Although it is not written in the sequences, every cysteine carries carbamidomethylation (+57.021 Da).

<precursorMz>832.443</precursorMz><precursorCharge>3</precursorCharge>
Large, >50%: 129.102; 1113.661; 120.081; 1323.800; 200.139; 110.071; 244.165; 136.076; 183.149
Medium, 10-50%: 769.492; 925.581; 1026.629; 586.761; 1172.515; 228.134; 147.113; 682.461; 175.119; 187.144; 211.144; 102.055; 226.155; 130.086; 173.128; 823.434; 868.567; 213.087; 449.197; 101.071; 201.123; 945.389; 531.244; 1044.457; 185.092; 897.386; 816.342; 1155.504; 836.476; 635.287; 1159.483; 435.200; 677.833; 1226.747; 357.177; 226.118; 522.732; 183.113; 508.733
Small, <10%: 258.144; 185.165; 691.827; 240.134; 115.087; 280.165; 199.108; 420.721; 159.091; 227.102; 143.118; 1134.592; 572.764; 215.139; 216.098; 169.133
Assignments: 175.119 is y(1) | 682.461 is y(6) | 769.492 is y(7) | 868.567 is y(8) | 925.581 is y(9) | 1026.629 is y(10) | 1113.661 is y(11) | 1226.747 is y(12) | 1323.800 is y(13) | 1134.592 is y(20)(2+) | 228.134 is b(2) | 357.177 is b(3) | 897.386 is b(7) | 449.197 is b(7)(2+) | 1044.457 is b(8) | 522.732 is b(8)(2+) | 1172.515 is b(9) | 586.761 is b(9)(2+) | 635.287 is b(10)(2+) | 691.827 is b(11)(2+) | 200.139 is a(2) | 173.128 is int. IS-28 | 183.113 is int. IS-18 | 183.149 is int. PI-28 | 185.092 is int. SP | 201.123 is int. IS | 211.144 is int. PI | 226.118 is int. QP | 240.134 is int. EK-18 | 258.144 is int. EK | 101.071 is imm(Q) | 102.055 is imm(E) | 110.071 is imm(H) | 120.081 is imm(F)
Sequence: NLEKCDHFQPISTGVSPLALIR 99%
Mods: only the fixed ones
Formula: C110H179N31O33S
Share of listed intensity explained: 64%
Cleavages seen: 13 of 21
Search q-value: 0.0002
Neutral mass: 2494.307 Da
Order taken from the database: N1-L2, K4-H7, P17-I21

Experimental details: The proteins had been digested by trypsin. The spectra were recorded on Q Exactive HF-X.